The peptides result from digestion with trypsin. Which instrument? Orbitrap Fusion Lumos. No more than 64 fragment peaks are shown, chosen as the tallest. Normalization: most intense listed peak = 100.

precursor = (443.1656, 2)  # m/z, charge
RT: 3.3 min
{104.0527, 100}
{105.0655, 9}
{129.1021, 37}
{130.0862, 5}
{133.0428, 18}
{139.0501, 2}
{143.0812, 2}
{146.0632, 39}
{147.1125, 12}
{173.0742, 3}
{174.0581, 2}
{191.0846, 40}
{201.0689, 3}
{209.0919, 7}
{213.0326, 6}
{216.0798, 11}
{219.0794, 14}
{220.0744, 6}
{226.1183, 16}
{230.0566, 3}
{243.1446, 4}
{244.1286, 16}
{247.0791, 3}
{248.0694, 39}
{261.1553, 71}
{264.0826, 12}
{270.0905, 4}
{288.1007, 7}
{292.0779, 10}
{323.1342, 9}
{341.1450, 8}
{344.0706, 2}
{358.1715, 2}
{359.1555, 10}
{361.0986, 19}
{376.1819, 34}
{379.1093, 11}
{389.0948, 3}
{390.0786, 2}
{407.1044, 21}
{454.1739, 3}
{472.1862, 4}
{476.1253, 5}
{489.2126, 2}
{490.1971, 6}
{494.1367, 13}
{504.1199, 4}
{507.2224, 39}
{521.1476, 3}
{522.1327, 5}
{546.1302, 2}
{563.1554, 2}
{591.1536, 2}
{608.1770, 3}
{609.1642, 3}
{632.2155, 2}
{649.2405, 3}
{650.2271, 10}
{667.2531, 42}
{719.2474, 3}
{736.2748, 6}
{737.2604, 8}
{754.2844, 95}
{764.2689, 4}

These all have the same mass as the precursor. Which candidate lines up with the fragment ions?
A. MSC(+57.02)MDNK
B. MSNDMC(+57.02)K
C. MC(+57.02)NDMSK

Candidate A, MSC(+57.02)MDNK. The b and y ion matches total 8 for A, 4 for B and 4 for C.

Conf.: confident, 99%
Fragment ions:
104.0527	imm(M)
754.2844	y_6
261.1553	y_2
667.2531	y_5
191.0846	a_2
507.2224	y_4
248.0694	int(SC(+57.02))
129.1021	y_1-H2O
376.1819	y_3
407.1044	int(C(+57.02)MD)
361.0986	b_3-H2O
133.0428	imm(C(cam))
244.1286	y_2-NH3
219.0794	b_2
494.1367	int(SC(+57.02)MD)
147.1125	y_1
264.0826	int(C(+57.02)M-CO)
379.1093	b_3
292.0779	int(C(+57.02)M)
650.2271	y_5-NH3
359.1555	y_3-NH3
737.2604	y_6-NH3
490.1971	y_4-NH3
220.0744	int(SC(+57.02)-CO)
736.2748	y_6-H2O
130.0862	y_1-NH3
243.1446	y_2-H2O
201.0689	b_2-H2O
230.0566	int(SC(+57.02)-H2O)
521.1476	int(C(+57.02)MDN)
649.2405	y_5-H2O
358.1715	y_3-H2O
489.2126	y_4-H2O